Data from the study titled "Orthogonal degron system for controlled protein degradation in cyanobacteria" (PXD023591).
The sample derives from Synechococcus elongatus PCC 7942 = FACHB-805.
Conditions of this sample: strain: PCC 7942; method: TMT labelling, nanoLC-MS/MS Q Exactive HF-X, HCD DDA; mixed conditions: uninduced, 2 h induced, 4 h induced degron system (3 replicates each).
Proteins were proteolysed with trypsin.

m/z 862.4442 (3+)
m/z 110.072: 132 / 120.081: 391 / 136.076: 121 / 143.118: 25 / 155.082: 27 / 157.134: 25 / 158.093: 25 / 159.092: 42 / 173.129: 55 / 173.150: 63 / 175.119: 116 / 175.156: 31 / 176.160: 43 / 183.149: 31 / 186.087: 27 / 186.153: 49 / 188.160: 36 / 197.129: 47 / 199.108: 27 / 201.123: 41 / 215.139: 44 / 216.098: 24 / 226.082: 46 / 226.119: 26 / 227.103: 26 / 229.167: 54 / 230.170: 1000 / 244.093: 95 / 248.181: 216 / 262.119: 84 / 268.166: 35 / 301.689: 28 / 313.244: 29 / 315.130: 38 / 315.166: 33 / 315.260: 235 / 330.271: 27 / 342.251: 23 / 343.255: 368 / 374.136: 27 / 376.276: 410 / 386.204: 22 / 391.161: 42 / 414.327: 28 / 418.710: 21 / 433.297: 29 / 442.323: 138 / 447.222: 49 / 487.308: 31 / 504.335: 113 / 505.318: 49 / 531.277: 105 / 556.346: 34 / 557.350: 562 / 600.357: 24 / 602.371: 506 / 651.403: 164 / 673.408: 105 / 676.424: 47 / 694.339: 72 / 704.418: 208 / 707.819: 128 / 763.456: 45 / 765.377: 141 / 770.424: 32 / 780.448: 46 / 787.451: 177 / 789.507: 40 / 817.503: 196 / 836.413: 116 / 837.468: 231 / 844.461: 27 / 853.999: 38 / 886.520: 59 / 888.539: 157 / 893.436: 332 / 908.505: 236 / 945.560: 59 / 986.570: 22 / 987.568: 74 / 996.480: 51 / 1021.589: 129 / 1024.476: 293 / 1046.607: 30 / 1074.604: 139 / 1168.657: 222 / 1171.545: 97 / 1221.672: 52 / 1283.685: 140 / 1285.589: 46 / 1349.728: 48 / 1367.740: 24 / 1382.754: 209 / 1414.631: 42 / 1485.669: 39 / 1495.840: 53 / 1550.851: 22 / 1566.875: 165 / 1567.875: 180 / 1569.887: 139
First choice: [TMT6plex]-WDYAAGMFNEAITVNAPEK[TMT6plex]
Conf.: confident
Precursor mass error: +2.7 ppm
Intensity explained: 41%
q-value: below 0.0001
Source protein: NAD(P)H-quinone oxidoreductase subunit H (ndhH, Q31ME6)
Protein positions: 70-88
Species: Synechococcus elongatus
Measured neutral mass: 2584.311 Da
Order not shown by the fragments: W1-D2
Annotation:
m/z 230.170: cleaved tag
m/z 602.371: y3
m/z 376.276: y1
m/z 120.081: F immonium
m/z 893.436: b6
m/z 1024.476: b7
m/z 787.451: y5
m/z 765.377: b4
m/z 136.076: Y immonium
m/z 836.413: b5
m/z 673.408: y4
m/z 531.277: b2
m/z 1171.545: b8
m/z 987.568: y7
m/z 694.339: b3
m/z 886.520: y6
m/z 996.480: a7
m/z 505.318: y2
m/z 1285.589: b9
m/z 159.092: W immonium
m/z 391.161: internal FNE
m/z 1414.631: b10
m/z 1485.669: b11
m/z 315.130: internal NEA
m/z 315.166: internal TVN
m/z 770.424: y5-NH3
m/z 487.308: y2-H2O
m/z 301.689: y3^2
m/z 386.204: internal TVNA
Probably mixed in: [TMT6plex]-IVDFLAGEFQK[TMT6plex] [z=2] - b2 442.323, y2 504.335, b3 557.350, y3 651.403, b4 704.418, y4 780.448, b5 817.503, y5 837.468, b6 888.539, y6 908.505, b7 945.560, y7 1021.589, b8 1074.604, y8 1168.657, b9 1221.672, y9 1283.685, b10 1349.728, y10 1382.754